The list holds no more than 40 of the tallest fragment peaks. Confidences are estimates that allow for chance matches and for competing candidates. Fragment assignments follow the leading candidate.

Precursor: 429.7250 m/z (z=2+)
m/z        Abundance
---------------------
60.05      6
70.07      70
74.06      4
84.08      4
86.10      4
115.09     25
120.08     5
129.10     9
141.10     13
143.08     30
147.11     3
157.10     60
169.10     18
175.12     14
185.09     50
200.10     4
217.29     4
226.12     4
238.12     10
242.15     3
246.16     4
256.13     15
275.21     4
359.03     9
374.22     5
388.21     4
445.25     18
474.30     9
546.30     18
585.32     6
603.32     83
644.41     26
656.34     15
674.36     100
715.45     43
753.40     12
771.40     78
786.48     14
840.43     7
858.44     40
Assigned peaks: 60.05 [a1], 70.07 [imm(P)], 74.06 [imm(T)], 141.10 [int PA-CO], 157.10 [a2], 169.10 [int PA], 175.12 [y1], 185.09 [b2], 200.10 [int AQ], 226.12 [int PAG], 238.12 [b3-H2O], 246.16 [y2], 256.13 [b3], 374.22 [y3], 445.25 [y4], 546.30 [y5], 585.32 [y6-H2O], 603.32 [y6], 656.34 [y7-H2O], 674.36 [y7], 753.40 [y8-H2O], 858.44 [prec]
Candidate: SPAGTAQAR (almost certain)
Chemical formula: C34H59N13O13 | Calculated mass: 857.4355 Da | Intensity explained: 67% | Bond coverage: 7 of 8 | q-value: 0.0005 | Protein: Basement membrane-specific heparan sulfate proteoglycan core protein (HSPG2, P98160) | Measured neutral mass: 857.435 Da | Residues whose order the peaks leave open: S1-P2

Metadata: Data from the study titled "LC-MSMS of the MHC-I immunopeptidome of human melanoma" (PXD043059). The sample was prepared from Homo sapiens. Conditions of this sample: extract: MHC class I immunoprecipitated peptides. Digestion: none; peptides measured without protease treatment. Acquisition instrument: orbitrap.